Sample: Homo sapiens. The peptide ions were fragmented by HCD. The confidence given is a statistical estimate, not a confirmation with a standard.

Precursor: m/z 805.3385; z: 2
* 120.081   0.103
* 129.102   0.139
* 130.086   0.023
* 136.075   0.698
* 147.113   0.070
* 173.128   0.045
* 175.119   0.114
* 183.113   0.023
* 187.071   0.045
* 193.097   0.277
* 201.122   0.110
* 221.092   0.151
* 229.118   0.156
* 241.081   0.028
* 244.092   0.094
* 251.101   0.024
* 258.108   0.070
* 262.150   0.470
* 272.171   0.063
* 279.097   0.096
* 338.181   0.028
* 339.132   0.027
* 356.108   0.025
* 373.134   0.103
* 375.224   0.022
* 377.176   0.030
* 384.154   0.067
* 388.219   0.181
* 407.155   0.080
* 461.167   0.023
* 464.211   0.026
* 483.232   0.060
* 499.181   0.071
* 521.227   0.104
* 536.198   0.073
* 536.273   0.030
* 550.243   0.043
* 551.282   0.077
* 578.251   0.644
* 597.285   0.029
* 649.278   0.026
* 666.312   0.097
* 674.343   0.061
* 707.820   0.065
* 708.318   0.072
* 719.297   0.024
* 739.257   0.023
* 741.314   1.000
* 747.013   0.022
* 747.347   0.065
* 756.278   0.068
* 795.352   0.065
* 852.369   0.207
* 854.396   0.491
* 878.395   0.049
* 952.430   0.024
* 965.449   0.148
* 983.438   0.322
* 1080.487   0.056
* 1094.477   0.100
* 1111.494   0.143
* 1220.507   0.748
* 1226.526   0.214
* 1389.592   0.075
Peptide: GYYDQEIYGGSDSR
Confidence: almost certain
Modifications: none; Precursor error: -4.2 ppm; Matched intensity: 65%; Protein: Splicing factor 3B subunit 1 (SF3B1, O75533); Species: Homo sapiens; Stretches of unproven order: G1-Y2
Ions assigned: imm(Y) 136.075, y(1) 175.119, a(2) 193.097, b(2) 221.092, int(DQ) 244.092, int(YD-CO) 251.101, int(QE) 258.108, y(2) 262.150, int(YD) 279.097, int(DQE) 373.134, y(3) 377.176, b(3) 384.154, int(YDQ) 407.155, y(4) 464.211, b(4) 499.181, y(5) 521.227, int(YDQE) 536.198, y(6) 578.251, b(6)-NH3 739.257, y(7) 741.314, b(6) 756.278, y(8) 854.396, y(9) 983.438, y(10)-NH3 1094.477, y(10) 1111.494, y(11) 1226.526, y(12) 1389.592